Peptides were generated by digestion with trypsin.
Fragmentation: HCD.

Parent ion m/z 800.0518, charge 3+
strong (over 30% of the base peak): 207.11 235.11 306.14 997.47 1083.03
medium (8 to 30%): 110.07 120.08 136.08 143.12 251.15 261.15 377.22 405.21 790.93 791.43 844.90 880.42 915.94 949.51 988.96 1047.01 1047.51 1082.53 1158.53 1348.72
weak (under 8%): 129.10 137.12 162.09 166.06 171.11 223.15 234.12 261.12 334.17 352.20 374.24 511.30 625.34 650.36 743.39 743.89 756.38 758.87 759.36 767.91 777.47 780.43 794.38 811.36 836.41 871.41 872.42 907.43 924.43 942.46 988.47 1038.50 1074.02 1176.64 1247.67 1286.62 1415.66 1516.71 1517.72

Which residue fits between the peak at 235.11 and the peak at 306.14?
The match is alanine (A): gap 71.03, residue mass 71.04.

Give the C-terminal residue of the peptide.
It is lysine (K).

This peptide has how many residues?
It has 21 residues.

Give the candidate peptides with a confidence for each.
SFAVYAATATEKSEWMNHINK, 99%

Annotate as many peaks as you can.
110.07 is immonium H, 120.08 is immonium F, 129.10 is y1-H2O, 136.08 is immonium Y, 143.12 is int AV-CO, 171.11 is int AV, 207.11 is a2, 223.15 is int HI-CO, 235.11 is b2, 251.15 is int HI, 261.15 is y2, 306.14 is b3, 334.17 is int AVY, 374.24 is y3, 377.22 is a4, 405.21 is b4, 511.30 is y4, 625.34 is y5, 756.38 is y6, 758.87 is y12^2, 794.38 is y13^2, 844.90 is y14^2, 871.41 is y15-H2O^2, 880.42 is y15^2, 907.43 is y16-NH3^2, 915.94 is y16^2, 942.46 is y7, 988.47 is y17-H2O^2, 988.96 is y17-NH3^2, 997.47 is y17^2, 1038.50 is y18-NH3^2, 1047.01 is y18^2, 1047.51 is y18^2 M+1, 1074.02 is y19-NH3^2, 1082.53 is y19^2, 1083.03 is y19^2 M+1, 1158.53 is y9, 1286.62 is y10, 1415.66 is y11, 1516.71 is y12, 1517.72 is y12 M+1

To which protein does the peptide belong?
Pleckstrin homology domain-containing family F member 2 (PLEKHF2, Q9H8W4), residues 108 to 128.